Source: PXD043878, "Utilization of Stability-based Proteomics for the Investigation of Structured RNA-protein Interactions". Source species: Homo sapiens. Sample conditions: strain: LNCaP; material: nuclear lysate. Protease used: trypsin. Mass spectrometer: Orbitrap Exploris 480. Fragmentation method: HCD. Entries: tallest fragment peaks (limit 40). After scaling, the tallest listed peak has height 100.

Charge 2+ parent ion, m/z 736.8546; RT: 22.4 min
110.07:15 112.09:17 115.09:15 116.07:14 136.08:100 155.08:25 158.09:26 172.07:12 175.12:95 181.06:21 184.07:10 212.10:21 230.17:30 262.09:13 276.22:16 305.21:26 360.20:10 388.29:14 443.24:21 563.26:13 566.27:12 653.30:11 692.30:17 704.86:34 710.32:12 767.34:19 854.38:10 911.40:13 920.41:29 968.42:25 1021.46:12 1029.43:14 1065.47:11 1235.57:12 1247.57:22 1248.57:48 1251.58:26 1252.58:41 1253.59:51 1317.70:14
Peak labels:
175.12  y1+
563.26  y4+
692.30  y5+
920.41  y7+
1021.46  y8+
158.09  y1-NH3+
704.86  precursor-CH4SO++
112.09  immonium R-NH3
305.21  tag ion
Top candidate: [TMTpro]-M[Oxidation]TVEEQMER - high, 99%
Modified residues: a TMTpro tag on the N-terminus and oxidation on M1
Molecular formula: C53[13C]7H102N14[15N]2O22S2
Calculated monoisotopic mass: 1471.6972 Da
Precursor error: -1.7 ppm
Order taken from the database: V3-E4, Q6-E8